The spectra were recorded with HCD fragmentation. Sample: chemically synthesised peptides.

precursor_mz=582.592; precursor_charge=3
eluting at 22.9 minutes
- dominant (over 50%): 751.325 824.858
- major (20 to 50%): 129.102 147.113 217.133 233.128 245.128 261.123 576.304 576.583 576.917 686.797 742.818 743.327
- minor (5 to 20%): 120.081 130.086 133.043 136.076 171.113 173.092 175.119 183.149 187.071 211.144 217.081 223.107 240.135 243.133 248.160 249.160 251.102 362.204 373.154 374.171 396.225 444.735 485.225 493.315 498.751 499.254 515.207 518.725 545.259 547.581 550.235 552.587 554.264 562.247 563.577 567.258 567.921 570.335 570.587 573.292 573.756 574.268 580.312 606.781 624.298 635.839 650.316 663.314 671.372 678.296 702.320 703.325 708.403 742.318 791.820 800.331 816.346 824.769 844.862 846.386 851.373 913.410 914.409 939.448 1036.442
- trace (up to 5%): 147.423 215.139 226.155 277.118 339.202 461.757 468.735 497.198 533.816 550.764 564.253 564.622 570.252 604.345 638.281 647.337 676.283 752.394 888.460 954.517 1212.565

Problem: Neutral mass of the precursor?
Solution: 1744.754 Da, where the mass equals 3 times (m/z − 1.00728).

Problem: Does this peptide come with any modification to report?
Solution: Yes, it has carbamidomethylation on C4 and carbamidomethylation on C7.

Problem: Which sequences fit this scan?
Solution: PFEC(+57.02)SEC(+57.02)QKAFNTK
Confidence: near certain, 99%
Could also be: -

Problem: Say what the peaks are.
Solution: [(120.081, "imm(F)"), (129.102, "y_1-H2O"), (130.086, "y_1-NH3"), (133.043, "imm(C(cam))"), (147.113, "y_1"), (173.092, "y_3-NH3^2"), (217.081, "internal-SE"), (217.133, "a_2"), (245.128, "b_2"), (248.160, "y_2"), (277.118, "internal-FE"), (362.204, "y_3"), (374.171, "b_3"), (498.751, "y_8^2"), (499.254, "y_8^2+i"), (554.264, "y_9-H2O^2"), (576.583, "precursor-H2O^3"), (576.917, "precursor-NH3^3"), (580.312, "y_5"), (678.296, "y_11-NH3^2"), (686.797, "y_11^2"), (708.403, "y_6"), (742.318, "y_12-H2O^2"), (742.818, "y_12-H2O^2+i"), (751.325, "y_12^2"), (791.820, "b_13-NH3^2"), (800.331, "b_13^2"), (816.346, "y_13-NH3^2"), (824.858, "y_13^2"), (1212.565, "y_10")]

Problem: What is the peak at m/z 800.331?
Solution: The m/z 800.331 peak is b_13^2, meaning the first 13 residues (PFECSECQKAFNT), charge 2+.

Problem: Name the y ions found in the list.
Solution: y1, y2, y3, y5, y6, y8, y10, y11, y12 and y13.

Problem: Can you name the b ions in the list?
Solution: b2, b3 and b13.